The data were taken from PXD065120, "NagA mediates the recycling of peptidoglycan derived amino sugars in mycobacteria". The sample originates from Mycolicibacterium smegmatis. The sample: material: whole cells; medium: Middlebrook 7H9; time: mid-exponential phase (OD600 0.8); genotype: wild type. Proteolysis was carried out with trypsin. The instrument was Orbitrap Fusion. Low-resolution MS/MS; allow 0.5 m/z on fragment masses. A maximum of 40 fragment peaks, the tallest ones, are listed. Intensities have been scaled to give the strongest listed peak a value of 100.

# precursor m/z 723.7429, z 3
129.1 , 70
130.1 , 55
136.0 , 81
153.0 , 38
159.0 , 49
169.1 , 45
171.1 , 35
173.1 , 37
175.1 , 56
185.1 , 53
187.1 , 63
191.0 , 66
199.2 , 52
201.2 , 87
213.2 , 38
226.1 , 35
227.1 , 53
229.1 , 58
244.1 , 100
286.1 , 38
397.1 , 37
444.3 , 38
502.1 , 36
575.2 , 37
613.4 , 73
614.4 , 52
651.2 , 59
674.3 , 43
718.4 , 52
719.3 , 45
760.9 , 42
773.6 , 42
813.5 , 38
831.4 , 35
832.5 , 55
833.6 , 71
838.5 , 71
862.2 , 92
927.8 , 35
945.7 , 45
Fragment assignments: y2 +PK at 244.1; y8 at 838.5; y16^2+ at 833.6; y17^2+ +G at 862.2; y17^3+ at 575.2; y19^3+ +PM at 651.2; y1-H2O at 129.1; a2 at 191.0; y18^2+ or b18^2+ at 927.8
Sequence: AFPMGPGFLIDGKPVILTAPK
Certainty: 90%
Mods: none
Error: +0.0 ppm
Intensity explained: 28%
Bond coverage: 5 of 20
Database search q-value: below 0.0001
From protein: DUF3097 domain-containing protein (MSMEI_2945, I7GAA3)
Residues: 63-83
Taxon: Mycolicibacterium smegmatis
Observed mass: 2168.207 Da
Residues the ladder does not order: A1-F2, P3-M4, P6-K13, P14-A19, P20-K21